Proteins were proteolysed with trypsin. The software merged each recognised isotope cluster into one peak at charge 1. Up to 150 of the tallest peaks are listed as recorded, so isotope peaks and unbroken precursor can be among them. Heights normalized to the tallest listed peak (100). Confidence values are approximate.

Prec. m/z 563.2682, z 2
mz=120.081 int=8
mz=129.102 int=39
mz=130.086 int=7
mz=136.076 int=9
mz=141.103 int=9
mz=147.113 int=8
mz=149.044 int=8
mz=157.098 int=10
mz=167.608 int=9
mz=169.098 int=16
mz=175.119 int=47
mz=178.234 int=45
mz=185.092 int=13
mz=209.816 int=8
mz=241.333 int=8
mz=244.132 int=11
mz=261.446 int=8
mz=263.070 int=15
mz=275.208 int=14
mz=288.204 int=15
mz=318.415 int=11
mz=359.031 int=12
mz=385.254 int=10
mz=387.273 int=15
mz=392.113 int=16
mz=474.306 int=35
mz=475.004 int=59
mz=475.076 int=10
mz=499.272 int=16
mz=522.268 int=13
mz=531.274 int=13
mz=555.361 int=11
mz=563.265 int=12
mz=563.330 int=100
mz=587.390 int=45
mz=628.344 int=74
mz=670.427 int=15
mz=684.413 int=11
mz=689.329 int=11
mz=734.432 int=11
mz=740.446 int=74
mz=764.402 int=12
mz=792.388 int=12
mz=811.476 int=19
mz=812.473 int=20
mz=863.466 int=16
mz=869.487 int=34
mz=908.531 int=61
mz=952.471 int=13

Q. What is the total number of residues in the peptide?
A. The peptide has 9 residues.

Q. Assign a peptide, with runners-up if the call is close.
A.
#1 M[+15.9949]DEM[+15.9949]LSVIR 99%

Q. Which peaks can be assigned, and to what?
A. 175.12 (y1) | 288.20 (y2) | 387.27 (y3) | 474.31 (y4) | 587.39 (y5) | 734.43 (y6) | 863.47 (y7) | 263.07 (b2) | 392.11 (b3) | 670.43 (y6-CH4SO) | 531.27 (parent-CH4SO²⁺)

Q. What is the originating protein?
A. ATPase ASNA1 homolog (LOC118266162, A0A2H1W6L0, Spodoptera frugiperda), residues 209 to 217; number of other genes with the same peptide: 1.